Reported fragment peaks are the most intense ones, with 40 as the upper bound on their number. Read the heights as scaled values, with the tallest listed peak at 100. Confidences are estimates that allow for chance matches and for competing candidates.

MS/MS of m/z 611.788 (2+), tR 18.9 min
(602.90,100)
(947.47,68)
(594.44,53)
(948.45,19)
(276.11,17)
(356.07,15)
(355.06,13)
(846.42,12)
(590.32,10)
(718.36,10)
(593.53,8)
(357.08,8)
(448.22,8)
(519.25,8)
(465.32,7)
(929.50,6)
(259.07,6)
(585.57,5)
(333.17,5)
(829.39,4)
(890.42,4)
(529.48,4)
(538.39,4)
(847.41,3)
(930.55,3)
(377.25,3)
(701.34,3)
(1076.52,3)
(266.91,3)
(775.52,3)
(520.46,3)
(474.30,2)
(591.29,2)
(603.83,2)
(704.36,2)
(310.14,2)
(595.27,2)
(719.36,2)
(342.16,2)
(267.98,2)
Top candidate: FQTQQAADADK
ID confidence: 99%
Alternatives: none in contention
Mods: none | Formula: C51H79N15O20 | Calculated monoisotopic mass: 1221.5626 Da | Share of listed intensity explained: 71% | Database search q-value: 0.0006 | Source protein: Flotillin (SAMN02745229_00320, A0A1M5QHN4) | Species: Butyrivibrio fibrisolvens
Peak identities:
(602.90,100) = precursor-H2O(2+)
(947.47,68) = y9
(594.44,53) = unknown
(948.45,19) = y9 M+1
(276.11,17) = b2
(356.07,15) = unknown
(355.06,13) = unknown
(846.42,12) = y8
(590.32,10) = y6
(718.36,10) = y7
(593.53,8) = unknown
(357.08,8) = unknown
(448.22,8) = y4
(519.25,8) = y5
(465.32,7) = unknown
(929.50,6) = y9-H2O
(259.07,6) = b2-NH3
(585.57,5) = unknown
(333.17,5) = y3
(829.39,4) = y8-NH3
(890.42,4) = b8
(529.48,4) = unknown
(538.39,4) = y10(2+)
(847.41,3) = y8 M+1
(930.55,3) = y9-H2O M+1
(377.25,3) = b3
(701.34,3) = y7-NH3
(1076.52,3) = b10
(266.91,3) = unknown
(775.52,3) = b7
(520.46,3) = unknown
(474.30,2) = y9(2+)
(591.29,2) = y6 M+1
(603.83,2) = unknown
(704.36,2) = b6
(310.14,2) = unknown
(595.27,2) = unknown
(719.36,2) = y7 M+1
(342.16,2) = unknown
(267.98,2) = unknown

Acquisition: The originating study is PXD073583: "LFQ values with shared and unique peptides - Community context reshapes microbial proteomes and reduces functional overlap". Experimental condition: medium: YCFA medium. Peptides were produced with trypsin as the protease. The experiment used CID for fragmentation. Fragment masses are of low resolution, good to about 0.5 m/z.